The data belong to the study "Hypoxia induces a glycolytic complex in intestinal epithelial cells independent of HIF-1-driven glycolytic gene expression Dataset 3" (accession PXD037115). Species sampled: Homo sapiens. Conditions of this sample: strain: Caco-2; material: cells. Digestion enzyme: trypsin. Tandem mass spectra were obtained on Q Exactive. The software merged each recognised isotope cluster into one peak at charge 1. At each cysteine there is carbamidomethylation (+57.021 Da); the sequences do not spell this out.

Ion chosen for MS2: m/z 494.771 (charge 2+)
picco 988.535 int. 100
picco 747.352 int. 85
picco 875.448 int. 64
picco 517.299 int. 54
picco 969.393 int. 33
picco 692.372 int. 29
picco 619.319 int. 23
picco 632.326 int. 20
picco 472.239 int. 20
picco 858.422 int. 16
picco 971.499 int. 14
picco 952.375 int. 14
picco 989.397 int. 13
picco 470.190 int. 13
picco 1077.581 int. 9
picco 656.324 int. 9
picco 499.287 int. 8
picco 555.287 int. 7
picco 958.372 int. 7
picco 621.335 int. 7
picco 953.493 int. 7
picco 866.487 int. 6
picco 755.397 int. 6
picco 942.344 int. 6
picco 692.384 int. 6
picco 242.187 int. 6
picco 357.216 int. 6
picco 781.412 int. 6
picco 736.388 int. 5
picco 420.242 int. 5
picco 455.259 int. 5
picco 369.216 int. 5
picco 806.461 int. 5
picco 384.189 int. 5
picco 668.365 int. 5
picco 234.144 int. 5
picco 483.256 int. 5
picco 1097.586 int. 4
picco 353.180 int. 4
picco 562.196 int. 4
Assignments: y2 (234.14), y4 (420.24), y5 (517.30), y6 (632.33), y7 (747.35), y8 (875.45), b2 (242.19), b3 (357.22), b4 (472.24), b6 (656.32), b7 (755.40), y5-H2O (499.29), y8-NH3 (858.42), precursor (988.54)
Leading candidate: LKDDPSVSK, 99%
Modified residues: none
Elemental formula: C42H73N11O16
Monoisotopic mass: 987.5237 Da
Explained intensity: 62%
Bonds covered: 7 of 8
Residues whose order the peaks leave open: S8-K9